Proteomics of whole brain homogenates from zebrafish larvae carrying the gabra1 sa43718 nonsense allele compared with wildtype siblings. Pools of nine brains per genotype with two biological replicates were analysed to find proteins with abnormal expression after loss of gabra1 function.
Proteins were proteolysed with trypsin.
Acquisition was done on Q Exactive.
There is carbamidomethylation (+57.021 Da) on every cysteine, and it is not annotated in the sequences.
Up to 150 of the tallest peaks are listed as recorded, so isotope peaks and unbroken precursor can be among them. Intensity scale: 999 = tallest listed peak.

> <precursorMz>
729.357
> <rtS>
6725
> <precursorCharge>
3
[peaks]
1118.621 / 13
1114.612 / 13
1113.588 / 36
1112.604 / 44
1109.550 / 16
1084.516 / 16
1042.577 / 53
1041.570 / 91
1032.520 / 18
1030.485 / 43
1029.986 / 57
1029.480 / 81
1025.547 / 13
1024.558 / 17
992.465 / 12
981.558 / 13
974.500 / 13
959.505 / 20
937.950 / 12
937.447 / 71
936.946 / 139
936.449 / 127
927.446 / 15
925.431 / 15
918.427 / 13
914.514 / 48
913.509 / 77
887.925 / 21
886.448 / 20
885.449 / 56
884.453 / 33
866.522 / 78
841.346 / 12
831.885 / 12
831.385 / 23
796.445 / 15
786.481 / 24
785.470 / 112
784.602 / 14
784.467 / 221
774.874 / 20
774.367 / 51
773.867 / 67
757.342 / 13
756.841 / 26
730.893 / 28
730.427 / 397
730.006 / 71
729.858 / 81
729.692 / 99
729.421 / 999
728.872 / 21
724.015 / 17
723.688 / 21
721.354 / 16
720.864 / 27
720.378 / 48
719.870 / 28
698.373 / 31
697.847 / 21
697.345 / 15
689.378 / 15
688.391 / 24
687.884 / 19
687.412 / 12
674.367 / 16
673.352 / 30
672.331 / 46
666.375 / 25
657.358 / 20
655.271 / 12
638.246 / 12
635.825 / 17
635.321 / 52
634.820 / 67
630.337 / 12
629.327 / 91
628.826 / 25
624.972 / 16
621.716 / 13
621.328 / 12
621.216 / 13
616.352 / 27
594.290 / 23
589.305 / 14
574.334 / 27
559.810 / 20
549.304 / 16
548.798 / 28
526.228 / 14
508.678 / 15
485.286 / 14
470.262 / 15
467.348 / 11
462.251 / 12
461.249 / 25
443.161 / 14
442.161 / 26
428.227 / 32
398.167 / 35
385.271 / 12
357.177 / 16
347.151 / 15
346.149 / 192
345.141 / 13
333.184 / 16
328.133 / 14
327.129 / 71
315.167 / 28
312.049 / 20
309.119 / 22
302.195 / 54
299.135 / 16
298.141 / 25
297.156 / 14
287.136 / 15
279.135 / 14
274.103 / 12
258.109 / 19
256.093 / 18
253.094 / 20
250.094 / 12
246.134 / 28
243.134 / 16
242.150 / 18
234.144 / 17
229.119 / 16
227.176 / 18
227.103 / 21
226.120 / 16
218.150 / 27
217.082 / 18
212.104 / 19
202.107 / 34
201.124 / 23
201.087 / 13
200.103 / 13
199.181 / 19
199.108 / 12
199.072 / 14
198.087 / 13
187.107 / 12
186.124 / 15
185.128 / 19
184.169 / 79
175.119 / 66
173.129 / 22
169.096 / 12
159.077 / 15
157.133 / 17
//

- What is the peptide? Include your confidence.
  KGEPLDYDGDRSEHAIVER
How sure: firm, 99%

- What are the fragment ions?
  169.096 -> b2-NH3, 175.119 -> y1, 186.124 -> b2, 287.136 -> y2-NH3, 297.156 -> b3-H2O, 298.141 -> b3-NH3, 315.167 -> b3, 548.798 -> y9²⁺, 549.304 -> y9²⁺ 13C, 634.820 -> y11²⁺, 635.321 -> y11²⁺ 13C, 635.825 -> y11²⁺ 13C2, 773.867 -> y13²⁺, 774.367 -> y13²⁺ 13C, 774.874 -> y13²⁺ 13C2, 831.385 -> y14²⁺, 831.885 -> y14²⁺ 13C, 887.925 -> y15²⁺, 918.427 -> b8, 927.446 -> y16-H2O²⁺, 936.449 -> y16²⁺, 936.946 -> y16²⁺ 13C, 937.447 -> y16²⁺ 13C2, 937.950 -> y16²⁺ 13C3, 992.465 -> y17-NH3²⁺, 1029.480 -> y18²⁺, 1029.986 -> y18²⁺ 13C, 1030.485 -> y18²⁺ 13C2
Another precursor seems to contribute: EGSAAQEPIIQSAR, 2+, precursor 728.87. Ions: 274.103 -> b3, 345.141 -> b4, 461.249 -> y4, 574.334 -> y5, 687.412 -> y6, 784.467 -> y7, 913.509 -> y8, 1041.570 -> y9, 1112.604 -> y10